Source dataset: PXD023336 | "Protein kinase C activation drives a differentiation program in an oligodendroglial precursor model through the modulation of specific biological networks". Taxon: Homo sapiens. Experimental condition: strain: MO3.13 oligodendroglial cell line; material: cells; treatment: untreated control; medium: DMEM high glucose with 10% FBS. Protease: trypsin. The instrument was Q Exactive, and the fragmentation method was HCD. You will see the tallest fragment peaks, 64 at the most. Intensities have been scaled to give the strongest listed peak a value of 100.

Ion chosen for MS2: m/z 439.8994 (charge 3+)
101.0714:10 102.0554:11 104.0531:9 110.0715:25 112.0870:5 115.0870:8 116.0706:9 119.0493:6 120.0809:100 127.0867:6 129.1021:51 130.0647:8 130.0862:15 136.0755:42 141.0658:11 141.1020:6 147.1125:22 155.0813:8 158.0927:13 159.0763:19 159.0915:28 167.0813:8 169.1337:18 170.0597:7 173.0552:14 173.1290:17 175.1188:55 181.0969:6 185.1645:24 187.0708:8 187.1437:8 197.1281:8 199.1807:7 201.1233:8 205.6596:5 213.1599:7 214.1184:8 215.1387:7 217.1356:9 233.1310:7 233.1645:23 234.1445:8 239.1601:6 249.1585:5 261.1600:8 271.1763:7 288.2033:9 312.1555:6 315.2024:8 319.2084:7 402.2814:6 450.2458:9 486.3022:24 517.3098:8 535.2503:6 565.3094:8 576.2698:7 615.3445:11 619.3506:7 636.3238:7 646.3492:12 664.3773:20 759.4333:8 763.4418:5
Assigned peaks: 175.1188 is y1, 402.2814 is y3, 517.3098 is y4, 646.3492 is y5, 759.4333 is y6, 187.0708 is b2, 158.0927 is y1-17, 159.0763 is a2, 101.0714 is immonium Q, 102.0554 is immonium E, 104.0531 is immonium M, 112.0870 is immonium R-17
What it could be:
- DAQMLIEDVKR [0.99]
Mods: none; Explained intensity: 19%; Cleavages seen: 6 of 10; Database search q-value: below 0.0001; Observed mass: 1316.676 Da